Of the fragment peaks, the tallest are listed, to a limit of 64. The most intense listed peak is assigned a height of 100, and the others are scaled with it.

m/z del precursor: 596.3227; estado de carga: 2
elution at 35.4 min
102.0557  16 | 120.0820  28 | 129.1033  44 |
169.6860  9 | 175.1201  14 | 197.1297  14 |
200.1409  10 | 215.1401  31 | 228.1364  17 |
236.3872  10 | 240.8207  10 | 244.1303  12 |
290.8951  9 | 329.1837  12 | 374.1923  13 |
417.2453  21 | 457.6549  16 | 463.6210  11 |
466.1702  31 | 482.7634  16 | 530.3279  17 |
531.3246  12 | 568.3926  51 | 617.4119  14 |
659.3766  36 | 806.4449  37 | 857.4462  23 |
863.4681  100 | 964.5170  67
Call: GGLTGFELLER
Confidence in the match: 99%
Calculated monoisotopic mass: 1190.6295 Da; Error: +1.1 ppm; Explained intensity: 62%; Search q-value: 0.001; Source protein: TldD protein (SAMN02745219_01738, A0A1M6GHM3); Residues: 192-202; Cleavage: one end was not made by the enzyme; Residues whose order the peaks leave open: G1-L3, L9-E10
Interpreted peaks: 102.0557 (imm E); 120.0820 (imm F); 175.1201 (y(1)); 197.1297 (LT-H2O internal); 200.1409 (a(3)); 215.1401 (LT internal); 228.1364 (b(3)); 329.1837 (b(4)); 417.2453 (y(3)); 482.7634 (y(8)++); 530.3279 (y(4)); 659.3766 (y(5)); 806.4449 (y(6)); 863.4681 (y(7)); 964.5170 (y(8))

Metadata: Sample from Desulfofundulus sp. TPOSR. The sample: strain: TPOSR (DSM 110707); genome: GCF_011393055.1; material: cells; time: mid-exponential phase. The proteins were cleaved with trypsin. Spectra were acquired by HCD fragmentation; the instrument was Orbitrap Exploris 480.